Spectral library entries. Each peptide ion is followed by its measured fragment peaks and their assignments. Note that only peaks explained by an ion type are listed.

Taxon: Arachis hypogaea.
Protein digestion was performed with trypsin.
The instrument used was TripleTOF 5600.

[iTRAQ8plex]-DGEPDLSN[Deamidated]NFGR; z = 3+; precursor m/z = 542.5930
BEGIN PEAKS
175.120, 264 <y1>
247.126, 219 <y4^2>
362.189, 141 <y3-NH3>
379.205, 234 <y3>
420.237, 1000 <b1>
476.228, 124 <y4-NH3>
477.256, 125 <b2>
493.255, 470 <y4>
578.312, 327 <a3>
606.306, 470 <b3>
608.289, 238 <y5>
695.313, 689 <y6>
808.388, 218 <y7>
818.369, 328 <b5>
923.404, 264 <y8>
END PEAKS
ID confidence: probable, 95%

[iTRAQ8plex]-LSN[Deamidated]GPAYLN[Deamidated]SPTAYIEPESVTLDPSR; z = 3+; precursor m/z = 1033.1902
BEGIN PEAKS
136.074, 253 <Imm-Y>
175.121, 227 <y1>
181.099, 124 <int(PT-H2O)>
199.107, 103 <int(PT)>
252.135, 175 <int(PTA-H2O)>
270.145, 118 <int(PTA)>
342.172, 63 <y3-NH3>
359.204, 1000 <y3>
418.292, 197 <b1>
505.338, 99 <b2>
620.347, 410 <b3>
677.382, 130 <b4>
688.359, 132 <y6>
845.464, 222 <b6>
1008.525, 238 <b7>
1100.552, 468 <y10>
1121.619, 57 <b8>
1229.599, 196 <y11>
1236.631, 82 <b9>
1323.659, 150 <b10>
1342.698, 119 <y12>
END PEAKS
ID confidence: probable, 95%

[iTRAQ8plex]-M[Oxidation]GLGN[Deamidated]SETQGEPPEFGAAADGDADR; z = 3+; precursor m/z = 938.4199
BEGIN PEAKS
305.214, 332 <whole tag>
361.182, 945 <y3>
452.244, 333 <b1>
509.274, 248 <b2>
533.236, 1000 <y5>
622.356, 308 <b3>
648.249, 232 <y6>
679.365, 210 <b4>
790.348, 432 <y8>
794.411, 224 <b5>
918.386, 432 <y10>
1010.477, 249 <b7>
1065.465, 697 <y11>
1111.528, 247 <b8>
1291.534, 291 <y13>
1361.644, 388 <b11-CH4SO>
1388.605, 417 <y14>
1425.633, 401 <b11>
END PEAKS
ID confidence: confident, 98%